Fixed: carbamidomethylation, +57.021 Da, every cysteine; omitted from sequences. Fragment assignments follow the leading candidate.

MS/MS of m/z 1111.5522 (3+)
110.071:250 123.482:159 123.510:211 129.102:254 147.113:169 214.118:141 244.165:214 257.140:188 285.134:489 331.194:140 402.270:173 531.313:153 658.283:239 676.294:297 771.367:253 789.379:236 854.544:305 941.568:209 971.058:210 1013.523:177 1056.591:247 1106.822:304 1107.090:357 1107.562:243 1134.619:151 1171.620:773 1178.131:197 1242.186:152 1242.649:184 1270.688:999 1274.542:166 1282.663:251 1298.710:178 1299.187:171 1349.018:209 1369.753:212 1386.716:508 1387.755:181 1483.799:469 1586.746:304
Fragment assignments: 129.10: y1-H2O | 147.11: y1 | 214.12: internal VN | 402.27: y4 | 531.31: y5 | 658.28: b6-H2O | 676.29: b6 | 771.37: b7-H2O | 789.38: b7 | 941.57: y9 | 1056.59: y10 | 1171.62: y11 | 1270.69: y12 | 1369.75: y13 | 1483.80: y14
Top candidate: TVDSCIITDEASQADGSVNVVDDSPLLEAAIK
Estimated confidence: 90%
Mods: only the fixed ones
Explained intensity: 45%
Backbone bonds with an ion: 11 of 31
Observed mass: 3331.635 Da

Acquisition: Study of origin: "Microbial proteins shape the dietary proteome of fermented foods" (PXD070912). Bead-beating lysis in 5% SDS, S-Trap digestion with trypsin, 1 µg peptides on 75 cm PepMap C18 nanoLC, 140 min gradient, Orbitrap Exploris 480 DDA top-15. The sample: material: tempeh; extract: SDS lysate, S-Trap tryptic peptides. Proteins were cut into peptides with trypsin. The spectra come from Orbitrap Exploris 480, and fragmentation was by HCD.